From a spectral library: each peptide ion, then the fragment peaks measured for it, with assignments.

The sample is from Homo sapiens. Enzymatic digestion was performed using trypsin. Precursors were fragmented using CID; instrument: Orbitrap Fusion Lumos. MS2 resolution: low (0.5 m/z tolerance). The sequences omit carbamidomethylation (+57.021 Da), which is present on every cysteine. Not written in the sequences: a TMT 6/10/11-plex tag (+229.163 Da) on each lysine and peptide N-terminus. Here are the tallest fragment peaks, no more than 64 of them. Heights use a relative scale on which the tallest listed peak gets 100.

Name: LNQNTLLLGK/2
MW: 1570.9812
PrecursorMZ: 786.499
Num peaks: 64
230.21 9
315.37 6 a_1
343.27 16 b_1
376.30 14 y_1
433.34 61 y_2
457.26 15 b_2
474.32 4
501.30 3
546.44 52 y_3
557.42 6 a_3
585.41 15 b_3
659.51 40 y_4
671.46 5 a_4
699.42 21 b_4
707.53 3
708.37 4
709.35 3
716.75 5
725.19 7
753.40 15
754.56 3
755.67 4
756.45 7
763.68 7
764.58 20
768.75 7
769.58 5
772.56 27 y_5
777.92 100 precursor-H2O++
778.87 3
800.49 18 b_5
873.65 19 y_6
885.57 9 a_6
890.88 5
895.52 4 b_6-H2O
913.61 41 b_6
914.48 4 b_6 isotope
923.77 5
966.50 23
970.61 4 y_7-NH3
987.69 26 y_7
998.75 4 a_7
1009.67 4 b_7-NH3
1026.67 58 b_7
1027.62 4 b_7 isotope
1098.74 5 y_8-NH3
1115.69 14 y_8
1139.71 55 b_8
1140.57 4 b_8 isotope
1170.44 3
1196.72 16 b_9
1212.72 5 y_9-NH3
1214.72 6
1229.79 47 y_9
1240.73 4
1342.85 16
1396.86 7
1397.89 5
1399.89 5
1413.92 36
1414.86 39
1415.88 18
1416.86 28
1417.86 27
Match confidence: 0.99

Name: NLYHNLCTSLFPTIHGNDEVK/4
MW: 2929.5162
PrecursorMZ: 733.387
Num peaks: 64
376.44 15 y_1
379.35 21 b_4++
436.47 100 b_5++
457.46 9 b_2 or y_2-H2O
470.46 8
475.51 11 y_2
479.00 18
489.53 6
493.02 63 b_6++
514.51 30 y_7++
527.54 11
559.02 18
564.56 9
573.04 38 b_7++
604.49 21 y_3
614.58 18
620.54 38 b_3
621.64 7 b_3 isotope
623.45 9 b_8++
649.00 22
649.75 9
658.10 30
660.95 8 y_10-H2O++
667.01 14 b_9++
670.11 75 y_10++
681.28 22
700.37 20 b_16+++
701.71 36
706.31 29
709.67 8
714.72 59
718.08 8
719.56 9 y_4
743.70 47 y_11++
757.55 21 b_4
771.23 9
776.67 19 b_18+++
783.12 9
788.55 7
797.21 43 b_11++
800.00 20 y_12++
800.68 7
819.63 15 b_19+++ or y_19-H2O+++
833.56 12 y_5
834.71 6 y_5 isotope
843.72 52 y_13++
852.71 7 b_20+++
871.61 6 b_5
885.30 7 y_14-H2O++
887.02 12 b_13-H2O++
887.64 6
890.59 47 y_6
891.61 10 y_6 isotope
894.20 74 y_14++
895.80 6
919.81 16
943.83 11 b_14-H2O++
965.32 14
974.24 95 y_15++
984.67 6 b_6
1027.62 23 y_7
1030.79 35 y_16++
1087.74 11 y_17++
1338.78 11 y_10
Match confidence: 0.99

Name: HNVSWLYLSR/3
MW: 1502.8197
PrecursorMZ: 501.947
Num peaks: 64
159.10 4 imm. W
241.15 13 b_2++
262.16 7 y_2
268.16 6
274.14 5
276.77 40
290.67 46 b_3++
325.15 15
326.07 4
334.18 37 b_4++
367.24 13 b_1
375.30 24 y_3
376.26 11
396.25 5
404.31 5
410.87 7
413.29 10
417.20 6
418.28 52 b_5-H2O++
419.30 18
425.30 5
427.34 42 b_5++
447.38 6
462.85 11 y_7++
465.60 21
466.26 73
467.24 5
468.67 4
469.80 15
473.39 7
474.73 19 b_6-H2O++
480.03 5
481.42 14 b_2
483.88 68 b_6++
485.12 7
487.03 7
487.90 5
489.75 22
490.41 21
491.40 5
493.05 21
496.04 100 precursor-H2O+++
514.34 4
530.25 5
538.34 94 y_4
539.26 8 y_4 isotope
556.41 6
565.26 23 b_7++
580.38 19 b_3
586.47 4
621.81 6 b_8++
627.34 7
628.38 4
649.42 4 b_4-H2O
651.43 49 y_5
652.43 6 y_5 isotope
665.45 8 b_9++
667.45 21 b_4
673.55 10
674.71 4
837.55 31 y_6
853.51 11 b_5
924.56 43 y_7
925.50 5 y_7 isotope
Match confidence: 0.99